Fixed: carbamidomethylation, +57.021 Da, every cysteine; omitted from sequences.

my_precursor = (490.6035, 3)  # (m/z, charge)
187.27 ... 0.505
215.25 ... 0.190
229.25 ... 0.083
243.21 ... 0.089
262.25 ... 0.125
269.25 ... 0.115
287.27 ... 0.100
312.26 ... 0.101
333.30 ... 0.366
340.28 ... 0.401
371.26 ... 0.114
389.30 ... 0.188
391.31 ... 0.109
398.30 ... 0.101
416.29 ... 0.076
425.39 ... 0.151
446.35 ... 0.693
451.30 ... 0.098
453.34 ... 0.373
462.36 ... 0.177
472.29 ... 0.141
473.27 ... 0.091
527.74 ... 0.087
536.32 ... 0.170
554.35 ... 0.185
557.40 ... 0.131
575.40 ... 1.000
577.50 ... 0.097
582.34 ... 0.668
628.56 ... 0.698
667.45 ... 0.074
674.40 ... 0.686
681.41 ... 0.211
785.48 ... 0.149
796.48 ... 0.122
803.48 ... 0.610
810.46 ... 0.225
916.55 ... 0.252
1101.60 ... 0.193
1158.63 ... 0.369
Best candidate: TLPGGGAIEVELASR
Probability: 99%
Lower-ranked matches: none in contention
Elemental formula: C63H108N18O22 | Theoretical neutral mass: 1468.7886 Da | Mass error: +0.1 ppm | Explained intensity: 65% | Cleavages seen: 10 of 14 | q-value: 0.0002 | Observed mass: 1468.789 Da
Assigned peaks:
- 187.27: a_2
- 215.25: b_2
- 262.25: y_2
- 312.26: b_3
- 333.30: y_3
- 398.30: a_5
- 446.35: y_4
- 536.32: b_7-18
- 554.35: b_7
- 557.40: y_5-18
- 575.40: y_5
- 628.56: y_13^2
- 667.45: b_8
- 674.40: y_6
- 785.48: y_7-18
- 796.48: b_9
- 803.48: y_7
- 916.55: y_8
- 1101.60: y_11
- 1158.63: y_12

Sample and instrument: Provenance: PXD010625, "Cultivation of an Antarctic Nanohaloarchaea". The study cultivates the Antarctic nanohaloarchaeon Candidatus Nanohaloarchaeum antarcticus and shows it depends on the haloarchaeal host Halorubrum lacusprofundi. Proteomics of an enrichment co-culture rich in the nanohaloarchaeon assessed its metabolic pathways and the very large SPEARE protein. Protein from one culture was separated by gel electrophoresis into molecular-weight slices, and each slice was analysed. Conditions of this sample: run type: fraction series; organism: Candidatus Nanohaloarchaeum antarcticus with Halorubrum lacusprofundi (enrichment co-culture); material: cells (whole cell protein extract); extract: SDS-PAGE gel slice, in-gel trypsin digest; fraction: gel slice 52-95 kDa. Proteolysis was carried out with trypsin. What were the spectra measured on? Orbitrap Fusion Lumos. Fragment tolerance: 0.5 m/z.